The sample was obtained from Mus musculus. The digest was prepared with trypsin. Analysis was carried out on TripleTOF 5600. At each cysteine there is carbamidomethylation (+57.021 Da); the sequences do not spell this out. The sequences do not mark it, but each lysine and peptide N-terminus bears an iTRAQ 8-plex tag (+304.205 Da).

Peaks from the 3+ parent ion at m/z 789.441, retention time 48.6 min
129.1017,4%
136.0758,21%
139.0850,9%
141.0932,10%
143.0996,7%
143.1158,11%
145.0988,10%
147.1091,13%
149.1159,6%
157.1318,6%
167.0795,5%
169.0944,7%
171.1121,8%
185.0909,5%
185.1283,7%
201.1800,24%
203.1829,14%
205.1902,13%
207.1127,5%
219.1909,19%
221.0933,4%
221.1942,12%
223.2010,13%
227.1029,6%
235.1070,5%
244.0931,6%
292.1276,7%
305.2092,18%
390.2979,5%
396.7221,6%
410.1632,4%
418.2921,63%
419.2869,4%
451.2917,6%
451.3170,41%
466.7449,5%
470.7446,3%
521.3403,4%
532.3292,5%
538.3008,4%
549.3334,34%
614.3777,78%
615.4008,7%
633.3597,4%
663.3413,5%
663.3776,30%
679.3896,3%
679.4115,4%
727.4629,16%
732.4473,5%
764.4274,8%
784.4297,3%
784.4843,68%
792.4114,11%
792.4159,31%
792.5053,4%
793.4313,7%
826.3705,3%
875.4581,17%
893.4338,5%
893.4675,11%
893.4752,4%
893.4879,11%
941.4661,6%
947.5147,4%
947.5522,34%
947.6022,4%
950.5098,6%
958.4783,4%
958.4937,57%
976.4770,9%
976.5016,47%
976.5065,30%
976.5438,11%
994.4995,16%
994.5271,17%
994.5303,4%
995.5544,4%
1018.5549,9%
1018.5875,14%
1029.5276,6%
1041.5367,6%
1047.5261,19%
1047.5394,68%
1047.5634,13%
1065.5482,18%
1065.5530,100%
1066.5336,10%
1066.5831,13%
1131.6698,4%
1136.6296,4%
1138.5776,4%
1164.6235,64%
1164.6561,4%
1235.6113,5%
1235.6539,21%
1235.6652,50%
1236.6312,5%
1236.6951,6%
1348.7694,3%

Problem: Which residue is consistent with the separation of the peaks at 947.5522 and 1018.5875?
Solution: Observed 71.0353, residue mass 71.0371, matched to alanine (A).

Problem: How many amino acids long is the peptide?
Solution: Peptide length = 16 residues.

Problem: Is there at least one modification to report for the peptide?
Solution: The answer is no.

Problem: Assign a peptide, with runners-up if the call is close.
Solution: LMNETTAVALAYGIYK
Estimated confidence: near certain

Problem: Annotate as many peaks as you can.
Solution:
m/z 1065.5530: b7
m/z 614.3777: y2
m/z 784.4843: y4
m/z 1047.5394: b7-H2O
m/z 1164.6235: b8
m/z 418.2921: b1
m/z 1235.6652: b9
m/z 451.3170: y1
m/z 549.3334: b2
m/z 947.5522: y5
m/z 792.4159: b4
m/z 663.3776: b3
m/z 976.5065: b6-H2O
m/z 136.0758: immonium Y
m/z 305.2092: intact tag
m/z 994.5271: b6
m/z 875.4581: b5-H2O
m/z 727.4629: y3
m/z 1018.5875: y6
m/z 893.4675: b5
m/z 143.1158: AV-CO internal
m/z 171.1121: AV internal
m/z 764.4274: a4
m/z 292.1276: AYG internal
m/z 185.1283: AL internal
m/z 157.1318: AL-CO internal
m/z 244.0931: NE internal
m/z 390.2979: a1
m/z 207.1127: AY-CO internal
m/z 235.1070: AY internal
m/z 1136.6296: a8
m/z 221.0933: YG internal
m/z 521.3403: a2
m/z 1131.6698: y7

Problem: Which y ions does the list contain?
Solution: y1, y2, y3, y4, y5, y6 and y7.

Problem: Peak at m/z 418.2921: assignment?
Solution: Ion b1 is the peak at m/z 418.2921: the first residue (L), charge 1+.

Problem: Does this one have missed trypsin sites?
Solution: No, none.

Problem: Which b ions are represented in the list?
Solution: b1, b2, b3, b4, b5, b6, b7, b8 and b9.